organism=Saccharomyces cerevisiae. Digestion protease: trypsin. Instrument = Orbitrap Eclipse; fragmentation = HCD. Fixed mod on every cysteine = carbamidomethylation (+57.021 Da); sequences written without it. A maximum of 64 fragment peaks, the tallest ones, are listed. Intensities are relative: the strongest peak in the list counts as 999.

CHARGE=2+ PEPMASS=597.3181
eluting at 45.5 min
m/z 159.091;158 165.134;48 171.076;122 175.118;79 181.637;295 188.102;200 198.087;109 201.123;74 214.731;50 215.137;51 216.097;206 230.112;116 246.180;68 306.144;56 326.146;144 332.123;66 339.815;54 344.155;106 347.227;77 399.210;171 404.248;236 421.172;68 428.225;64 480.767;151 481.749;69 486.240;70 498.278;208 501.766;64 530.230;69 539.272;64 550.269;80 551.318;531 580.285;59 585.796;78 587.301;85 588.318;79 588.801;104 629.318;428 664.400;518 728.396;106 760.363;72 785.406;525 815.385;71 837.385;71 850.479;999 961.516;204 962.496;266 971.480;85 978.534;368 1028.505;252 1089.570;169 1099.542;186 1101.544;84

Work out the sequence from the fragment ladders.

The 2+ precursor ion, m/z 597.3181, has neutral mass 1192.622 Da.

y-ion ladder, read starting at the C-terminus, from H2O plus a proton (19.018):
y2 246.180: +227.162 = a gap that fits K + V (order open)
y3 347.227: +101.047 = T
y4 404.248: +57.021 = G
y5 551.318: +147.070 = F
y6 664.400: +113.082 = L/I
y7 850.479: +186.079 = W
y8 978.534: +128.055 = Q
Remainder from the last y ion to MH+: 215.09 = a gap that fits N + T, or Q + S (order open)

For the b series, read from the N-terminus and start from a proton (1.007):
b2 216.097: +215.090 = a gap that fits N + T, or Q + S (order open)
b3 344.155: +128.058 = Q
b4 530.230: +186.075 = W

Result: [215.090]QWLFGT[227.162], incomplete where a mass is shown. Each L may be isoleucine.

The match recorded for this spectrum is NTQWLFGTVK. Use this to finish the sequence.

NT accounts for the 215.090 gap (calc. 215.091).
VK accounts for the 227.162 gap (calc. 227.163).
Calculated mass 1192.624 Da; observed 1192.622 Da.

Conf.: 99%
Peaks accounted for:
159.091,imm(W)
188.102,a2+
198.087,b2-H2O+
201.123,internal-TV
216.097,b2+
230.112,internal-TQ
246.180,y2+
306.144,internal-FGT
326.146,b3-H2O+
344.155,b3+
347.227,y3+
404.248,y4+
428.225,internal-QWL
480.767,y8-H2O++
530.230,b4+
551.318,y5+
588.801,precursor-NH3++
664.400,y6+
850.479,y7+
961.516,y8-NH3+
978.534,y8+